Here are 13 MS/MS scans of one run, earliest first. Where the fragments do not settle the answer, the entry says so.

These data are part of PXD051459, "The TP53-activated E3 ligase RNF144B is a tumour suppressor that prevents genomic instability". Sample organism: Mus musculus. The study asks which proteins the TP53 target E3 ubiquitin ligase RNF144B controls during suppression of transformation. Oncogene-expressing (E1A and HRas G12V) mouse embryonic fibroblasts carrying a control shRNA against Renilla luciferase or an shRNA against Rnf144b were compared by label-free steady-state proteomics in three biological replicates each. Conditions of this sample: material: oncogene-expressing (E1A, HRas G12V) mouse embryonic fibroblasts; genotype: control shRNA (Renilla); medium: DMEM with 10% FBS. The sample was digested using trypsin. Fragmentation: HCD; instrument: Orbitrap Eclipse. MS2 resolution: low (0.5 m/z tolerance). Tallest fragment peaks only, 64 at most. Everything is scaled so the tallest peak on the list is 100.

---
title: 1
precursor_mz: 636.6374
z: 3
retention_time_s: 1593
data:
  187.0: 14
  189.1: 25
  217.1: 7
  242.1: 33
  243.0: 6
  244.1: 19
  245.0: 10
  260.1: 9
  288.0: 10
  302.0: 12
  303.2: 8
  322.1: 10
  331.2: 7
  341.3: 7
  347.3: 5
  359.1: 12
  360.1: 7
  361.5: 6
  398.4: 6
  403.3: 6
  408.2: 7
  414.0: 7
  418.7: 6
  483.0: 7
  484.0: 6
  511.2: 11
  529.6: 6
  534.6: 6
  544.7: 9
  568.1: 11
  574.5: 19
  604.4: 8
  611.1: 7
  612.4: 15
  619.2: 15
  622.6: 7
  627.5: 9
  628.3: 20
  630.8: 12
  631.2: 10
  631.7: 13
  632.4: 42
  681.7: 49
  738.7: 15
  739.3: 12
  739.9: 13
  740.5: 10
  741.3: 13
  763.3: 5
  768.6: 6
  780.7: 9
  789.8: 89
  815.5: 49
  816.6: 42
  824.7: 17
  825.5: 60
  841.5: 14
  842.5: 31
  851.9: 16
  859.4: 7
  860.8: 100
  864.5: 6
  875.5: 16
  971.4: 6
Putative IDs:
* STAATDVN[+0.9840]GFKPSGSENPK, probability 70%
* STAATDVNGFKPSGSEN[+0.9840]PK, probability 30%
The doubt is over which residue is modified.
Measured neutral mass: 1906.890 Da
Interpreted peaks for the first candidate:
b(2): 189.1
b(3)-18: 242.1
y(2): 244.1
b(3): 260.1
y(5)(2+): 288.0
b(4): 331.2
y(3)-17: 341.3
y(8)(2+): 408.2
y(11)(2+) or y(5): 574.5
b(7)-18: 628.3
y(6): 631.2
y(13)(2+): 681.7
y(14)(2+): 738.7
y(15)(2+): 789.8
y(8): 815.5
y(17)(2+): 860.8

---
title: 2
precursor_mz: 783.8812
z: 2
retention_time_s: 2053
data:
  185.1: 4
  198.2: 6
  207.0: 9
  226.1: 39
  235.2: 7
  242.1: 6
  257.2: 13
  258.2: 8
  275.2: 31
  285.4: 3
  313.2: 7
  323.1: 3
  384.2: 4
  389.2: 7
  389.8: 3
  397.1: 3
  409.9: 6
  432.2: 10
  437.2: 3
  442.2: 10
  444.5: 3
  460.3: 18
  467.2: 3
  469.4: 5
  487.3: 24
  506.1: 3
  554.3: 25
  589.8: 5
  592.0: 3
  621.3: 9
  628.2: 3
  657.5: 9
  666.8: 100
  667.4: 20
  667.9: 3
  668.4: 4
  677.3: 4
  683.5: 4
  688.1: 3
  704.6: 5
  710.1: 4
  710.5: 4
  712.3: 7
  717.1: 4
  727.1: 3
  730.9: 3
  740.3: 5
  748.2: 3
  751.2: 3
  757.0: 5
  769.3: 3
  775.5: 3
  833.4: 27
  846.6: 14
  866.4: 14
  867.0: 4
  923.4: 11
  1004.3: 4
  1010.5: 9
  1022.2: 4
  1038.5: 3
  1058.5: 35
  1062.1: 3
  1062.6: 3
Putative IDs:
* FSPGAPSGPGPQPN[+0.9840]QK, probability 99%
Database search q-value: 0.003 | Measured neutral mass: 1565.748 Da | Order taken from the database: F1-S2, P3-G4, P11-Q12, P13-N14, Q15-K16
Interpreted peaks:
a(2): 207.0
b(2): 235.2
y(2)-18: 257.2
y(2): 275.2
b(4): 389.2
a(5): 432.2
b(5)-18: 442.2
b(5): 460.3
y(4): 487.3
y(11)(2+): 554.3
y(12)(2+): 589.8
y(14)(2+): 666.8
y(6): 712.3
y(7): 769.3
y(8): 866.4
y(9): 923.4
y(10): 1010.5

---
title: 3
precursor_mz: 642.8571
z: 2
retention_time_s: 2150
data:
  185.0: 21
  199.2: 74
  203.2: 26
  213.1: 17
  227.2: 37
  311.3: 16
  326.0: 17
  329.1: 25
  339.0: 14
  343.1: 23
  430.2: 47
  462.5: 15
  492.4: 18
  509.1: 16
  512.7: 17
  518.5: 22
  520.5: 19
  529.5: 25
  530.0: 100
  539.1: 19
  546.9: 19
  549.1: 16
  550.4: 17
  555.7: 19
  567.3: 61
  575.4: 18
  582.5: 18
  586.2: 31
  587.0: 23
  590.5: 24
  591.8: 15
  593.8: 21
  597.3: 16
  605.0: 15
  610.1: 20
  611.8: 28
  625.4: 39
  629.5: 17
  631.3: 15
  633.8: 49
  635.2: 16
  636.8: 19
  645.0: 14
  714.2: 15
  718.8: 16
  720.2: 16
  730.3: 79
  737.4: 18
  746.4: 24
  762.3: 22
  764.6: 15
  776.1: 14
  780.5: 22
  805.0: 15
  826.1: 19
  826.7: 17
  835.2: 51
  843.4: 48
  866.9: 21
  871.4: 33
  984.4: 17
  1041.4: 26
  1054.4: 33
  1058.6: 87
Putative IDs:
* LLSQLYHSPAR, probability 99%
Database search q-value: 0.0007 | Measured neutral mass: 1283.700 Da | Order taken from the database: S3-Q4, P9-R11
Interpreted peaks:
a(2): 199.2
b(2): 227.2
y(3): 343.1
y(4): 430.2
y(9)(2+): 530.0
y(5): 567.3
y(10)(2+): 586.2
parent-18(2+): 633.8
y(6): 730.3
y(7): 843.4
y(9): 1058.6

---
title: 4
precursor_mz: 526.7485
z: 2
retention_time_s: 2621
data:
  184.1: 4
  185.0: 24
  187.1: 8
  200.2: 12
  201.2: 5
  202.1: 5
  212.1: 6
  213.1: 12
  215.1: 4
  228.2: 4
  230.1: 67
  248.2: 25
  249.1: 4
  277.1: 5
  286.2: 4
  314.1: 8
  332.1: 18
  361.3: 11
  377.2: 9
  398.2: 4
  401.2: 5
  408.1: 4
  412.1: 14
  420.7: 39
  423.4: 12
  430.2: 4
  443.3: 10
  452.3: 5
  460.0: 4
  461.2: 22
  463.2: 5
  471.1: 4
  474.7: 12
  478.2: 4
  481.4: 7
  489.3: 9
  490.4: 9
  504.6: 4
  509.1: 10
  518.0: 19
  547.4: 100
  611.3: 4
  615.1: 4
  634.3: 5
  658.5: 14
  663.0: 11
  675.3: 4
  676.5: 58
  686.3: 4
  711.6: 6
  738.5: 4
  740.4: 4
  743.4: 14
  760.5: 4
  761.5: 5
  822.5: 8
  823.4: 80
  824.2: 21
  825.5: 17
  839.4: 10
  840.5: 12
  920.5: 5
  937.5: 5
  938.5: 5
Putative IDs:
* NN[+0.9840]FEGEITK, probability 60%
* N[+0.9840]NFEGEITK, probability 40%
The doubt is over which residue is modified.
Measured neutral mass: 1051.482 Da
Interpreted peaks for the first candidate:
b(2)-18: 212.1
b(2)-17: 213.1
b(2): 230.1
y(2): 248.2
y(3): 361.3
b(3): 377.2
a(4): 478.2
b(4)-17: 489.3
y(4): 490.4
parent-18(2+): 518.0
y(5): 547.4
y(6)-18: 658.5
b(6)-17: 675.3
y(6): 676.5
y(7): 823.4
y(7) M+1: 824.2
y(8)-18: 920.5

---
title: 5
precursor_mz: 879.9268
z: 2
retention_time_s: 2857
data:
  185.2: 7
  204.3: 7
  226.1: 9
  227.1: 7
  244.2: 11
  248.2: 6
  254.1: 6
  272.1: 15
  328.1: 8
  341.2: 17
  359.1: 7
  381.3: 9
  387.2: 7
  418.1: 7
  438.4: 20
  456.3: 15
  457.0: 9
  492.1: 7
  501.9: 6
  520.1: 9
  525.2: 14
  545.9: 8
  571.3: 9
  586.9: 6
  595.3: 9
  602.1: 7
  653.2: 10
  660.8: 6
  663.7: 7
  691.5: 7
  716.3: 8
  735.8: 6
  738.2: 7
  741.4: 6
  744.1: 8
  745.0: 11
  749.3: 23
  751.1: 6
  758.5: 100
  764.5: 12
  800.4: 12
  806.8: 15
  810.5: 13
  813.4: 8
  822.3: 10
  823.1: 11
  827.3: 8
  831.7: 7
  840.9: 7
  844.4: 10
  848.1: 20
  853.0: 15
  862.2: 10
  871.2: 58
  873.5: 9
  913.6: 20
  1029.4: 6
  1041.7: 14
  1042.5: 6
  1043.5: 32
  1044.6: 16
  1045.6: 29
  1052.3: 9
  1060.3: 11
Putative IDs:
* DKPDN[+0.9840]FQLFQSPHGK, probability 80%
* DKPDNFQ[+0.9840]LFQSPHGK, probability 15%
The doubt is over which residue is modified.
Measured neutral mass: 1757.839 Da
Interpreted peaks for the first candidate:
y(2): 204.3
b(2)-18: 226.1
b(2): 244.2
y(3) or b(3): 341.2
y(4): 438.4
b(4): 456.3
y(5): 525.2
b(5): 571.3
y(13)(2+): 758.5
y(7): 800.4
y(14)-18(2+): 813.4
parent-18(2+): 871.2
y(8): 913.6
y(9): 1041.7
y(9) M+1: 1042.5

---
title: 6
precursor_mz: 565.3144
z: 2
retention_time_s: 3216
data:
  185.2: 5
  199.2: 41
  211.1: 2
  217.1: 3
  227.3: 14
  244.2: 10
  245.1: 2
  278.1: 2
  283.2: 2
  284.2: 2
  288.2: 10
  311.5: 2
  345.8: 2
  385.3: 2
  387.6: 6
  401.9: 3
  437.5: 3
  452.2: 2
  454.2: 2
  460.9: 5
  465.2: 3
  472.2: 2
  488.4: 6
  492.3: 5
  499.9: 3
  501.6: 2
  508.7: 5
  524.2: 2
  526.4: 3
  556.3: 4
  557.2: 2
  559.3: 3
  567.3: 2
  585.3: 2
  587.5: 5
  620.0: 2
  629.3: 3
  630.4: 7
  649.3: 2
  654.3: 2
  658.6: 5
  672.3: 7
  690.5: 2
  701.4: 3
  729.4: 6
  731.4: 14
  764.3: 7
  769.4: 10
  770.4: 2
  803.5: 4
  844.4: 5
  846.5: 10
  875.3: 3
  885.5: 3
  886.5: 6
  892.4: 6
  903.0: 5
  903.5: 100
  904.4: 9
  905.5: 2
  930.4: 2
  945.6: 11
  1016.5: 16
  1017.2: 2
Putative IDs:
* IIGN[+0.9840]TENLVR, probability 99%
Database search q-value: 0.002 | Measured neutral mass: 1128.614 Da | Order taken from the database: N7-R10
Interpreted peaks:
a(2): 199.2
b(2): 227.3
b(3): 284.2
parent-18(2+): 556.3
b(6): 629.3
y(5): 630.4
y(6): 731.4
y(7): 846.5
y(8)-18: 885.5
y(8)-17: 886.5
y(8): 903.5
y(8) M+1: 904.4
y(9): 1016.5

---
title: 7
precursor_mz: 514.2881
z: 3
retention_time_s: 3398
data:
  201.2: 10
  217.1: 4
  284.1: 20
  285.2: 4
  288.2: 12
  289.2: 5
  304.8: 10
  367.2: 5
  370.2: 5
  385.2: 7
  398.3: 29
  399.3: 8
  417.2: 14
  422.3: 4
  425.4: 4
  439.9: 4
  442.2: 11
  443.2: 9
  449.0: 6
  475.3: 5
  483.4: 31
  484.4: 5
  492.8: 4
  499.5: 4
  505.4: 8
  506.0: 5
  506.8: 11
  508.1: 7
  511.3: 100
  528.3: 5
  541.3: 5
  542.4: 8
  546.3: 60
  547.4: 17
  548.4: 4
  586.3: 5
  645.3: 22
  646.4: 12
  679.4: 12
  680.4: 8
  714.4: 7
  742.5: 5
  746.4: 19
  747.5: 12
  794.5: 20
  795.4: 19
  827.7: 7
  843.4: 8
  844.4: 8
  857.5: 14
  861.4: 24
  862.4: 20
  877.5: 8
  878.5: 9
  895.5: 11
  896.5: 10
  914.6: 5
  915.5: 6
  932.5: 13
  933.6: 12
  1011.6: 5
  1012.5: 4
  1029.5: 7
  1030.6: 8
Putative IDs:
* RGIALPADTVEELR selected as M+1, probability 99%
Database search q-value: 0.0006 | Measured neutral mass: 1539.842 Da (M+1 peak) | Order taken from the database: R1-A4, L13-R14
Interpreted peaks:
y(2): 288.2
b(6)(2+): 304.8
b(4): 398.3
y(3): 417.2
a(5): 483.4
b(5): 511.3
y(4)-18: 528.3
y(4): 546.3
y(4) M+1: 547.4
y(5): 645.3
y(5) M+1: 646.4
b(7): 679.4
y(6): 746.4
b(8): 794.5
y(7)-18: 843.4
y(7)-17: 844.4
y(7): 861.4
b(9)-18: 877.5
b(9)-17: 878.5
b(9): 895.5
y(8)-17: 915.5
y(8): 932.5
y(9): 1029.5

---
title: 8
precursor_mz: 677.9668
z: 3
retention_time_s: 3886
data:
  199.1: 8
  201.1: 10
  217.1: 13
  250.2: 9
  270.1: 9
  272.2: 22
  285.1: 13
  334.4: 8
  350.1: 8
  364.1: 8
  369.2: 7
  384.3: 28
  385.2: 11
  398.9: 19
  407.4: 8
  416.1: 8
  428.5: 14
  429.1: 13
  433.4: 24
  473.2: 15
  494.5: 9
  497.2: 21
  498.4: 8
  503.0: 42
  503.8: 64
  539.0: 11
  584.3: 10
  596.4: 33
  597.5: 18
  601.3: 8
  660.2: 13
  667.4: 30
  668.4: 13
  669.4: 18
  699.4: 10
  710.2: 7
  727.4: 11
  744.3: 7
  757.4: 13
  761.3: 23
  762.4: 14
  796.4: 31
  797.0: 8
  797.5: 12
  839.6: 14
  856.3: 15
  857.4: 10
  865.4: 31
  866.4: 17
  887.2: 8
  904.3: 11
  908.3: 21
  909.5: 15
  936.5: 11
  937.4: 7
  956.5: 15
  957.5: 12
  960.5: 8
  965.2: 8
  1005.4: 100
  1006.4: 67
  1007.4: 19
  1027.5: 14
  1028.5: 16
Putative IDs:
* FHVIVAEC[+57.0215]APFC[+57.0215]QGHEM, probability 99%
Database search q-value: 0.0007 | Measured neutral mass: 2030.879 Da | Order taken from the database: F1-H2, H15-M17
Interpreted peaks:
b(2): 285.1
b(6)(2+): 334.4
b(3): 384.3
b(7)(2+): 398.9
y(3): 416.1
y(4): 473.2
b(4): 497.2
b(4) M+1: 498.4
y(8)(2+): 503.0
y(9)(2+): 539.0
b(5): 596.4
y(5): 601.3
b(6): 667.4
b(6) M+1: 668.4
y(6)-17: 744.3
y(6): 761.3
y(6) M+1: 762.4
b(7): 796.4
y(15)-18(2+): 865.4
y(7): 908.3
y(7) M+1: 909.5
b(8): 956.5
b(8) M+1: 957.5
y(8): 1005.4
y(8) M+1: 1006.4
b(9): 1027.5

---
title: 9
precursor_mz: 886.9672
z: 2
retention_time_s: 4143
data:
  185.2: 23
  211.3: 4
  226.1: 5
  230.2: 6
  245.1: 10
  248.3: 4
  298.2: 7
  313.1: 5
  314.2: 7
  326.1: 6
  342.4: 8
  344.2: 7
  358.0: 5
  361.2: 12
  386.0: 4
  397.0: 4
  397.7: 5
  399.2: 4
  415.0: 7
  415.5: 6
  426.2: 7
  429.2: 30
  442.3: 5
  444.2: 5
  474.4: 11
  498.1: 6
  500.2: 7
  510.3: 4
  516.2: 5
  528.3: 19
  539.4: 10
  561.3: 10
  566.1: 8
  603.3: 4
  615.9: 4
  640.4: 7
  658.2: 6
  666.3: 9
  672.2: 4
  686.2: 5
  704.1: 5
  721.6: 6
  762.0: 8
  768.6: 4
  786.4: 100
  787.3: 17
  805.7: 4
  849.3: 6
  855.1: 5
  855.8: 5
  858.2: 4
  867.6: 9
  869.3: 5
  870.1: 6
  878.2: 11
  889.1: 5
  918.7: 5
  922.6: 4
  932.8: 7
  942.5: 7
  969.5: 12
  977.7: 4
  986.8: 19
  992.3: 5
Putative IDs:
* AIEDVSGDTVPQSILTK, probability 99%
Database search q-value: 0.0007 | Measured neutral mass: 1771.920 Da | Order taken from the database: A1-I2, S6-V10, P11-Q12, T16-K17
Interpreted peaks:
b(2): 185.2
y(2)-18: 230.2
y(2): 248.3
b(3): 314.2
y(3): 361.2
b(4): 429.2
y(4): 474.4
b(5)-18: 510.3
b(5): 528.3
y(5): 561.3
y(7)-18: 768.6
y(7): 786.4
y(8)-18: 867.6
parent-18(2+): 878.2
b(10)-18: 969.5

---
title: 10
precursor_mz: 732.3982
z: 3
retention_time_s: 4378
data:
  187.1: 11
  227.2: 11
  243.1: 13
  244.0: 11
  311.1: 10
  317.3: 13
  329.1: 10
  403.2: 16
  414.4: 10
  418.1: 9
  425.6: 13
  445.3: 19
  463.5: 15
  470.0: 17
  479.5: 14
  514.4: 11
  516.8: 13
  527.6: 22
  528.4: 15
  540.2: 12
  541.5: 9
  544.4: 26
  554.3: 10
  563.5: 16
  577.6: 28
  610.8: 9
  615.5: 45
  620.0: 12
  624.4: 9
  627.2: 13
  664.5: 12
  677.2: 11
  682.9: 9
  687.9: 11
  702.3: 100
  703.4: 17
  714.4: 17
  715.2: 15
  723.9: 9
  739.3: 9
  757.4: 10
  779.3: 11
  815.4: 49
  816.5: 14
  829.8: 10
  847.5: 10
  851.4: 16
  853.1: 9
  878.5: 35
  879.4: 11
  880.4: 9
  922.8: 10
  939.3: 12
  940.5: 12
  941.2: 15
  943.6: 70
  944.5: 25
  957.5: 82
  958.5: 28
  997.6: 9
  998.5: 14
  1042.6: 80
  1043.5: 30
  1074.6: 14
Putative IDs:
* ILQNATSDNPVVQLSAVQAAR, probability 99%
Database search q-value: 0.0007 | Measured neutral mass: 2194.173 Da | Order taken from the database: Q3-D8, P10-V11, A19-R21
Interpreted peaks:
b(2): 227.2
y(3): 317.3
y(4): 445.3
y(5): 544.4
b(11)(2+): 577.6
y(6): 615.5
y(12)(2+): 620.0
b(6)-17: 624.4
y(13)(2+): 677.2
y(7): 702.3
y(7) M+1: 703.4
y(8): 815.4
y(8) M+1: 816.5
b(9)-17 or b(18)(2+): 940.5
y(9): 943.6
y(9) M+1: 944.5
b(9): 957.5
b(9) M+1: 958.5
y(10): 1042.6
y(10) M+1: 1043.5

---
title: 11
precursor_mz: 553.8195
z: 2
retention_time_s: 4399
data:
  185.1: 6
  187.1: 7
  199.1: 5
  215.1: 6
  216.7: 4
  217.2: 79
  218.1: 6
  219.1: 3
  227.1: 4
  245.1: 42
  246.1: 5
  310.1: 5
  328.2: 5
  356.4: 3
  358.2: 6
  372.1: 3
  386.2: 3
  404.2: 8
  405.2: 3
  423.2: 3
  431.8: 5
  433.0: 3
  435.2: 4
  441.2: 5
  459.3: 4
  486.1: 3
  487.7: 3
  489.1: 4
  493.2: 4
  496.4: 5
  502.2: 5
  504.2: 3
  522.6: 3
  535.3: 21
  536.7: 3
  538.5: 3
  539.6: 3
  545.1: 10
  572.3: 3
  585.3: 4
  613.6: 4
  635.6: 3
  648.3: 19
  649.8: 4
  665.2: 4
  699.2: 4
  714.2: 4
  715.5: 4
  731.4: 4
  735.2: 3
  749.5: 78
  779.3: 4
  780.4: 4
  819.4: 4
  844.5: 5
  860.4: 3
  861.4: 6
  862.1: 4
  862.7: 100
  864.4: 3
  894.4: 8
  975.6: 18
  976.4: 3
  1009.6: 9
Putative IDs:
* MLITIMGTVK, probability 99%
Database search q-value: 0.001 | Measured neutral mass: 1105.624 Da | Order taken from the database: G7-T8, V9-K10
Interpreted peaks:
a(2): 217.2
b(2)-18: 227.1
b(2): 245.1
y(2): 246.1
b(3): 358.2
y(4)-18: 386.2
y(4): 404.2
b(4)-18: 441.2
b(4): 459.3
y(5): 535.3
parent-18(2+): 545.1
b(5): 572.3
y(6): 648.3
y(7)-18: 731.4
y(7): 749.5
y(8)-18: 844.5
b(8): 861.4
y(8): 862.7
y(9): 975.6
y(9) M+1: 976.4

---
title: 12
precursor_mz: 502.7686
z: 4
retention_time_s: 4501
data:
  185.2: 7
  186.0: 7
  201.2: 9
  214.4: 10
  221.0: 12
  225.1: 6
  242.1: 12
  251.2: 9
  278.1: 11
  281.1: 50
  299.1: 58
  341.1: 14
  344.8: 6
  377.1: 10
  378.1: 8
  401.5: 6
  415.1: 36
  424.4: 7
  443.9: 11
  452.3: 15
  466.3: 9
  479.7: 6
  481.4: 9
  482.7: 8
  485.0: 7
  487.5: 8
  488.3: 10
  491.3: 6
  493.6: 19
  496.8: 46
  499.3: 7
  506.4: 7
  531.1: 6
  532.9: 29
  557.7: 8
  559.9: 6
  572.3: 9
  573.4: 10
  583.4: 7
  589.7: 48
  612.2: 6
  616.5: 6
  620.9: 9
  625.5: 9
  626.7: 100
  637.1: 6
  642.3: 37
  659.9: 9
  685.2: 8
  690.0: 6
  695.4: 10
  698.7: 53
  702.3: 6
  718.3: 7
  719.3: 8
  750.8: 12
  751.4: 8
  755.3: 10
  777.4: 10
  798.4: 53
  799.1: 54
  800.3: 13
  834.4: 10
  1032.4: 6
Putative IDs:
* IQGISILHLEHEMEVMK selected as M+1, probability 99%
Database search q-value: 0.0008 | Measured neutral mass: 2007.045 Da (M+1 peak) | Order taken from the database: I1-Q2, H11-E12, M16-K17
Interpreted peaks:
b(2)-17: 225.1
b(2): 242.1
y(2): 278.1
b(3)-18: 281.1
b(3): 299.1
y(3): 377.1
y(7)(2+): 452.3
b(9)(2+) or y(4)-18: 488.3
b(5): 499.3
y(13)(3+): 532.9
y(9)(2+): 573.4
y(15)(3+): 589.7
b(6): 612.2
y(5): 637.1
y(10)(2+): 642.3
y(11)(2+): 698.7
b(13)(2+): 751.4
y(12)(2+): 755.3
y(13)(2+): 798.4
y(8): 1032.4

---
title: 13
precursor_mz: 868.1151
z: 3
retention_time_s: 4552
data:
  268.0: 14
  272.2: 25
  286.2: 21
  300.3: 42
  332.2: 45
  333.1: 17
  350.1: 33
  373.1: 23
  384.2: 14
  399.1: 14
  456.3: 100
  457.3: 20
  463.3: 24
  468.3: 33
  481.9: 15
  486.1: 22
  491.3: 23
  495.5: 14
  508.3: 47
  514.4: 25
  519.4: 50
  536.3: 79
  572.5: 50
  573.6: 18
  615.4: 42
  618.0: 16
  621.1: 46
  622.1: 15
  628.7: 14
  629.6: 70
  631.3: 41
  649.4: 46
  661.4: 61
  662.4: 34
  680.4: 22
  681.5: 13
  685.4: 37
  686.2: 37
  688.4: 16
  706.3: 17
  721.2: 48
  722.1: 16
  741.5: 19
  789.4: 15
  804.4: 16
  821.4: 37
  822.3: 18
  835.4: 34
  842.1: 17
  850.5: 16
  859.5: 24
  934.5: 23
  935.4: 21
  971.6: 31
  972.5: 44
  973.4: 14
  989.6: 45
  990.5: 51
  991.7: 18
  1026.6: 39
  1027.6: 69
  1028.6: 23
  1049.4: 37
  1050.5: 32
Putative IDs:
* SHVGLHSASIPGILALDLC[+57.0215]PSDTNK, probability 90%
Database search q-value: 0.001 | Measured neutral mass: 2601.323 Da | Order taken from the database: S1-H6, S7-A8, S9-I10, P11-G12, P20-K25
Interpreted peaks:
b(10)(2+): 495.5
b(12)(2+): 572.5
b(13)(2+): 628.7
b(6): 631.3
y(6): 661.4
y(6) M+1: 662.4
b(14)(2+): 685.4
b(15)(2+): 721.2
b(8): 789.4
y(7)-17: 804.4
y(7): 821.4
y(7) M+1: 822.3
b(17)(2+): 835.4
y(8): 934.5
b(19)(2+): 971.6
b(10): 989.6
y(9): 1049.4